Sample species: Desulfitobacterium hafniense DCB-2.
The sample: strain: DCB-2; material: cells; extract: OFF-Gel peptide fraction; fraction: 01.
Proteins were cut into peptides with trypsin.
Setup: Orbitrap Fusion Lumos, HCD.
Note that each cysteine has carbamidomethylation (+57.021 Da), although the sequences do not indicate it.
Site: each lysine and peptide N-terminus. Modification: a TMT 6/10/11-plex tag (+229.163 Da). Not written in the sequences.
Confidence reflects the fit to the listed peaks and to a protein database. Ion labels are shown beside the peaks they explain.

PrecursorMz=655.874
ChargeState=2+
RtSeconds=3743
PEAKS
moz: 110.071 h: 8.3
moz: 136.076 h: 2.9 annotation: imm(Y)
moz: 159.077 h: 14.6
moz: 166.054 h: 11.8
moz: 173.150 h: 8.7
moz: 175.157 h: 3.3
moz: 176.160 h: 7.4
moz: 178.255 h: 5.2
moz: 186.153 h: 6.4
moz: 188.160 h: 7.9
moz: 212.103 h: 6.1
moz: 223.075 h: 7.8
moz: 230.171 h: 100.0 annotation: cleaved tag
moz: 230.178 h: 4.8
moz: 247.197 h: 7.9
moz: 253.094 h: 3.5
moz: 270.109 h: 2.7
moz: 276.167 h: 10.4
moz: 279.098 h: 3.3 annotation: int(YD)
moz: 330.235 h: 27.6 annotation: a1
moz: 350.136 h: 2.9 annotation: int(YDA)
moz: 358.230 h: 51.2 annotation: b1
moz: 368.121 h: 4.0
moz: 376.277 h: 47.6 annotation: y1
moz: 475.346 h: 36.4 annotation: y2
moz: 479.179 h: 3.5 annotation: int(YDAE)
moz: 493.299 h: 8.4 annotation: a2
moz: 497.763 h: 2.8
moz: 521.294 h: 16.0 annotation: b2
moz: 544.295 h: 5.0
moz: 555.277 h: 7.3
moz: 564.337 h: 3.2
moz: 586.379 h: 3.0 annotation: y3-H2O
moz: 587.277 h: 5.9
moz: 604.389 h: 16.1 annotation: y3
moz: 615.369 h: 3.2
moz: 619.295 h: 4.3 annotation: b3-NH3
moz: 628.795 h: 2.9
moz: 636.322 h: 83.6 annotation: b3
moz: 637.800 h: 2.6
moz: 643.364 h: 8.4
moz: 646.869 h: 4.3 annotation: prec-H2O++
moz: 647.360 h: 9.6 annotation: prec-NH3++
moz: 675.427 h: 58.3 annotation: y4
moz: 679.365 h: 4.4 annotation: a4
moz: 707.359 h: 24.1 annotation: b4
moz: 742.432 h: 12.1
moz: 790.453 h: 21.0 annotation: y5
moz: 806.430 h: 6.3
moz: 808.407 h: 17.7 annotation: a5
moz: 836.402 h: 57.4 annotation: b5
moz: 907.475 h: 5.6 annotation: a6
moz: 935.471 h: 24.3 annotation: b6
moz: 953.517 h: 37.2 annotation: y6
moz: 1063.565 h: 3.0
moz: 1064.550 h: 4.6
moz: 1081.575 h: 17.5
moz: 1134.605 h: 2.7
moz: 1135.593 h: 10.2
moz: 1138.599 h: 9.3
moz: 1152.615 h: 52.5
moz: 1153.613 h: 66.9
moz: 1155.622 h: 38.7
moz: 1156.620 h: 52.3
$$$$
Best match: QYDAEVK
Confidence: 99%
Other possibilities: none
PTMs: only the fixed ones | Molecular formula: C53[13C]8H97N11[15N]2O18 | Calculated monoisotopic mass: 1309.7284 Da | Explained intensity: 60% | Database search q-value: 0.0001